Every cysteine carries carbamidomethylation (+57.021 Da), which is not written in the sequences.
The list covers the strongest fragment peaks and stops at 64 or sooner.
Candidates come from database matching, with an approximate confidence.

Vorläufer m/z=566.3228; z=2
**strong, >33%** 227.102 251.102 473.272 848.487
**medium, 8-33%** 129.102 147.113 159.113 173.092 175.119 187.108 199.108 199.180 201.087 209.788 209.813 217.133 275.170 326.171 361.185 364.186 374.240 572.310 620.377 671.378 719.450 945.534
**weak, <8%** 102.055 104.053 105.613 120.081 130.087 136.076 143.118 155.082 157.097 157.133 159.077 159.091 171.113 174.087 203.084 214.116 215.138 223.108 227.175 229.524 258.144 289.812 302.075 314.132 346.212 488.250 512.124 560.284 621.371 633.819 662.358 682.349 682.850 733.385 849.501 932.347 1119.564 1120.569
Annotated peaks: 147.113 is y1; 275.170 is y2; 374.240 is y3; 620.377 is y5; 719.450 is y6; 848.487 is y7; 945.534 is y8; 473.272 is y8++; 187.108 is b2; 129.102 is y1-H2O; 130.087 is y1-NH3; 258.144 is y2-NH3; 159.113 is a2; 199.108 is int PE-CO; 227.102 is int PE; 314.132 is int SPE; 326.171 is int PEV; 346.212 is int VFV; 572.310 is int PEVFV; 671.378 is int PEVFVV; 102.055 is imm(E); 120.081 is imm(F)
Proposed peptides:
  VSPEVFVVQK (prob. 0.99)
Mods: none | Chemical formula: C53H86N12O15 | Error: -2.2 ppm | Backbone bonds with an ion: 7 of 9 | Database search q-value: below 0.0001 | Order taken from the database: V1-S2, F6-V7

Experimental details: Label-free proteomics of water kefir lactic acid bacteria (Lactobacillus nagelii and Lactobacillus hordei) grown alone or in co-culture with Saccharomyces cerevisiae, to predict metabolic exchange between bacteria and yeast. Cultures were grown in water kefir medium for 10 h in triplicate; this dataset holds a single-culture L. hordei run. Sample conditions: organism: Liquorilactobacillus hordei; strain: TMW 1.1822; material: whole culture cells; treatment: none (single culture); time: 10 hour; medium: water kefir medium. The peptides come from proteins digested with trypsin. Fragmentation by HCD; spectra measured on Q Exactive HF.